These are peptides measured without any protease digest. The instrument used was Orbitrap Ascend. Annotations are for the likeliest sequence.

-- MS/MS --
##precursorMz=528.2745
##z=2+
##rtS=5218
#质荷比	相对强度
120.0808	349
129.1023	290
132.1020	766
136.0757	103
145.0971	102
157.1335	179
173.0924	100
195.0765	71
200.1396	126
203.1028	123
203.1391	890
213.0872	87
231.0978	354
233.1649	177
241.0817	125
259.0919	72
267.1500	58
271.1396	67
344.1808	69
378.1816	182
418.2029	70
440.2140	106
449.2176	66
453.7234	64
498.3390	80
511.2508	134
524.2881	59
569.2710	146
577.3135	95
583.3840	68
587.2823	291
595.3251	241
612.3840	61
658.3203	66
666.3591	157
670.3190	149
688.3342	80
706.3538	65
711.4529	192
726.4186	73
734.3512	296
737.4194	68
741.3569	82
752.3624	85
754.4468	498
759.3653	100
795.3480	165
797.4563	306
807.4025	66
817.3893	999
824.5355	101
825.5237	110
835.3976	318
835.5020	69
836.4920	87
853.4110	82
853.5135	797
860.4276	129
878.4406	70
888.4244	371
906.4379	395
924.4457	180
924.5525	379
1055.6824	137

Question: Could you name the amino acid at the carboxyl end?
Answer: Residue: leucine or isoleucine (L/I).

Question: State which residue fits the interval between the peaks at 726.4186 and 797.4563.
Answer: Here the gap is 71.0377, a match for alanine (A) with its residue mass of 71.0371.

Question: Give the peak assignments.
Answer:
ion	m/z
immonium F	120.0808
y1	132.1020
y2	203.1391
a2	231.0978
b2-H2O	241.0817
b2	259.0919
b7-H2O 2+	418.2029
b4-H2O	440.2140
b8-H2O 2+	453.7234
internal KFFT	524.2881
b5-H2O	587.2823
y6	726.4186
b6-H2O	734.3512
b6	752.3624
y7	797.4563
b7-H2O	835.3976
b7	853.4110
b8-H2O	906.4379
b8	924.4457

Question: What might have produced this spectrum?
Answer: EEAKFFTAI
How sure: firm

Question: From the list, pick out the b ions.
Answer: b2, b6, b7 and b8.

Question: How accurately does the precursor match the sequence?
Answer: The error is +0.9 ppm, given a calculated m/z of 528.2740.

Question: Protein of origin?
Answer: Glutamine--tRNA ligase (QARS1, P47897), residues 310 to 318.